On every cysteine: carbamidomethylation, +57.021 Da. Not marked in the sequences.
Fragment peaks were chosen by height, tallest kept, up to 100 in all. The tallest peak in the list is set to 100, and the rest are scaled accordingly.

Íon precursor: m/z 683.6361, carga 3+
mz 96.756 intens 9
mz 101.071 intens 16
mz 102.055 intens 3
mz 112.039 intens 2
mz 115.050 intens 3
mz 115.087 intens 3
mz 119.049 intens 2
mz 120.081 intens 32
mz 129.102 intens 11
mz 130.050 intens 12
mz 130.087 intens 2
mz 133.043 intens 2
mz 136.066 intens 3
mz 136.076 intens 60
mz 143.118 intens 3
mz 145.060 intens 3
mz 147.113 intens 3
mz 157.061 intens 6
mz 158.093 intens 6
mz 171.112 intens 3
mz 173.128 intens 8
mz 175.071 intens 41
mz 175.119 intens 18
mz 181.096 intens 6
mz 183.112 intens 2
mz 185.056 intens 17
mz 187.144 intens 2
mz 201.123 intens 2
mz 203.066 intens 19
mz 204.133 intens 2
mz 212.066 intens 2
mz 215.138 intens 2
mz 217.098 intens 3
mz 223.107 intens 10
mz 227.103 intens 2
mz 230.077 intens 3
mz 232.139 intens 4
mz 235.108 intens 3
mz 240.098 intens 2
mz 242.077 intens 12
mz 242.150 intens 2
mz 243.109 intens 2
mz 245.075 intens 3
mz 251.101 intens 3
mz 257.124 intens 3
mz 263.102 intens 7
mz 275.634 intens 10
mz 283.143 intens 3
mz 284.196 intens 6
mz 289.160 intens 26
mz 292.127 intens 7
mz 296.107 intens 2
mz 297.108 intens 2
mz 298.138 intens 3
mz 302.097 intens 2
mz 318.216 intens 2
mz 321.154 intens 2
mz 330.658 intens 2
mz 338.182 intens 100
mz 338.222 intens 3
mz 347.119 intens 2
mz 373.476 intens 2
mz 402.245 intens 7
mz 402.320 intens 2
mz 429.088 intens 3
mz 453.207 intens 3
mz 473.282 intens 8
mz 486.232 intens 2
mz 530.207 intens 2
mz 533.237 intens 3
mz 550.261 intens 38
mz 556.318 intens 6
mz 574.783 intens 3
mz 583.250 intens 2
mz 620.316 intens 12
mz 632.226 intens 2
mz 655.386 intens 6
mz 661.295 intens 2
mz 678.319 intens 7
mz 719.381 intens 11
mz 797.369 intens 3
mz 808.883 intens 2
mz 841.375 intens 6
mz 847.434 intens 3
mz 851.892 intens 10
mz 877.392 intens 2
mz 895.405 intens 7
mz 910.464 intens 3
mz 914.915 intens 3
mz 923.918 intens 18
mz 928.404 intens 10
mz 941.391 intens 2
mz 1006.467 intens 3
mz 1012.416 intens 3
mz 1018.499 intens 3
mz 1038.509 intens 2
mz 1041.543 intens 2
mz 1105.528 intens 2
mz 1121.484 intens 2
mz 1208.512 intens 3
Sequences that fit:
- DSGSSYRPEAASYQPDYR	near certain
Elemental formula: C87H125N25O33
Error: -0.3 ppm
Explained intensity: 59%
Measured neutral mass: 2047.886 Da
Order taken from the database: D1-S2, S5-A11
Fragment matches: 101.071 is imm. Q; 102.055 is imm. E; 136.076 is imm. Y; 145.060 is int SG; 158.093 is y1-NH3+; 175.071 is a2+; 175.119 is y1+; 185.056 is b2-H2O+; 203.066 is b2+; 223.107 is int SY-CO; 227.103 is int PE; 242.077 is b3-H2O+; 251.101 is int SY; 275.634 is y4++; 292.127 is int YQ; 298.138 is int PEA; 321.154 is y2-NH3+; 330.658 is y5-H2O++; 338.182 is y2+; 347.119 is b4+; 453.207 is y3+; 533.237 is y4-NH3+; 550.261 is y4+; 661.295 is y5-NH3+; 678.319 is y5+; 841.375 is y6+; 851.892 is y14++; 895.405 is y15++; 914.915 is y16-H2O++; 923.918 is y16++; 1121.484 is b11+; 1208.512 is b12+
Probable second peptide in the scan: FDSGNQVM[+15.9949]AIGGR (2+, m/z 684.32): 232.139 is y2+; 263.102 is b2+; 289.160 is y3+; 402.245 is y4+; 473.282 is y5+; 620.316 is y6+; 719.381 is y7+

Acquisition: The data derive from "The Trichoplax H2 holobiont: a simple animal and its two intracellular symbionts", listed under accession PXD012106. The sample derives from Trichoplax sp. H2. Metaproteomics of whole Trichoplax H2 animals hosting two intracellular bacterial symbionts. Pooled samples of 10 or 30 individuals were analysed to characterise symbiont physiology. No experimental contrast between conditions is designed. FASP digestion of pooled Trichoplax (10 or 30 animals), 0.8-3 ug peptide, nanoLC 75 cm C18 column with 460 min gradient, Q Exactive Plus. The sample: material: whole animals. Digestion: trypsin. Peptide fragmentation: HCD.